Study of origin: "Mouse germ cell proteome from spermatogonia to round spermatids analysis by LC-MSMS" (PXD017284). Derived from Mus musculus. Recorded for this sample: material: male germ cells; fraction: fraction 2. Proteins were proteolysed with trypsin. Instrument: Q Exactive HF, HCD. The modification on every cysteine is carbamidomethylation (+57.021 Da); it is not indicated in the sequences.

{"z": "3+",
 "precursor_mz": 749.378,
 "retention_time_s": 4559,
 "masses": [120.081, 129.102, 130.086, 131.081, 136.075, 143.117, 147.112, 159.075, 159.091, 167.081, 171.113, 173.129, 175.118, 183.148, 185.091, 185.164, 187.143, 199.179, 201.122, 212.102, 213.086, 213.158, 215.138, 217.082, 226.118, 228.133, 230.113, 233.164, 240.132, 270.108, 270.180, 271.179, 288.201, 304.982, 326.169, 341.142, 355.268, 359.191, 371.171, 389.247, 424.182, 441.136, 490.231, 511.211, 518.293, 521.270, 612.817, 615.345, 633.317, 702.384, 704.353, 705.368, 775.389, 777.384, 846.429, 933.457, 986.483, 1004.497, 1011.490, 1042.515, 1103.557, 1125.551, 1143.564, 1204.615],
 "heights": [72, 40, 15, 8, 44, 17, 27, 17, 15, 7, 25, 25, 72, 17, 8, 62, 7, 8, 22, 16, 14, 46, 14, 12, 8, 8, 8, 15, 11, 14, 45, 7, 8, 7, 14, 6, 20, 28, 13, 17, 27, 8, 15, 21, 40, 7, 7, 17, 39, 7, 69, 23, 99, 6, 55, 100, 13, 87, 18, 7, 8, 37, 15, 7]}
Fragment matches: int AS-CO = 131.081, int LG-CO = 143.117, int AS = 159.075, int SP-H2O = 167.081, int LG = 171.113, int TV-CO = 173.129, y1 = 175.118, int SP = 185.091, a2 = 185.164, int LT-CO = 187.143, int TV = 201.122, int GAT-H2O = 212.102, int PD = 213.086, b2 = 213.158, int LT = 215.138, int GAT = 230.113, int PDG = 270.108, b3 = 270.180, y2-NH3 = 271.179, y2 = 288.201, int PDGA = 341.142, int TVAS = 359.191, y3 = 389.247, y4 = 518.293, b6 = 615.345, y5 = 633.317, b7 = 702.384, y6 = 704.353, y7 = 775.389, y8 = 846.429, y9 = 933.457, y10-H2O = 986.483, y10 = 1004.497, b11 = 1042.515, y11 = 1103.557, b12-H2O = 1125.551, b12 = 1143.564, y12 = 1204.615
Likeliest peptide: VLGLTMSPDGATVASAAADETLR
P(correct): 0.99
Other candidates: none
Elemental formula: C94H160N26O35S
Cleavages seen: 16 of 22
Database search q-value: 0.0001
Source protein: Cell division cycle protein 20 homolog (Cdc20, Q9JJ66)
Position in protein: 446-468
Neutral mass: 2245.112 Da